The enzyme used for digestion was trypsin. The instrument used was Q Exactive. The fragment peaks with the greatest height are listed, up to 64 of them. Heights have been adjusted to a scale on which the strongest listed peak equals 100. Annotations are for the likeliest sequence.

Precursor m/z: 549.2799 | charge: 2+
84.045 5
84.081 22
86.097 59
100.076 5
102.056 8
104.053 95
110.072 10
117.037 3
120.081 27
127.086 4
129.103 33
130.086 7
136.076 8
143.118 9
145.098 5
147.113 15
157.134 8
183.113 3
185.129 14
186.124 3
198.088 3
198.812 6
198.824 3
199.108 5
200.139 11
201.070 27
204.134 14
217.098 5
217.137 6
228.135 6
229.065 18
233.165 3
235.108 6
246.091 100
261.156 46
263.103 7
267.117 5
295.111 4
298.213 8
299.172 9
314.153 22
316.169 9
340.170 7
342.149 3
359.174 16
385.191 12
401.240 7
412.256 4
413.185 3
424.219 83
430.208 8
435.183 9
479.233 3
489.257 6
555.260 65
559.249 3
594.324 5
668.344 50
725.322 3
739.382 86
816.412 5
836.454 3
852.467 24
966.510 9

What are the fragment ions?
immonium K-NH3 84.081; immonium L/I 86.097; immonium M 104.053; y1-H2O 129.103; y1-NH3 130.086; immonium Y 136.076; y1 147.113; internal IA-CO 157.134; internal IA 185.129; y2-H2O 186.124; internal NI-CO 200.139; y2 204.134; internal NI 228.135; b2-NH3 229.065; b2 246.091; y3 261.156; internal MY-CO 267.117; internal MY 295.111; internal IAI 298.213; internal NIA 299.172; internal AIM 316.169; b3-NH3 342.149; b3 359.174; internal NIAI 412.256; b4-NH3 413.185; y4 424.219; b4 430.208; internal AIMY 479.233; y5 555.260; y6 668.344; y7 739.382; y8 852.467; y9 966.510

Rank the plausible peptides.
MNIAIMYGGK
Match confidence: firm

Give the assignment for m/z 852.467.
m/z 852.467 is assigned as y8, that is, the last 8 residues (IAIMYGGK), charge 1+.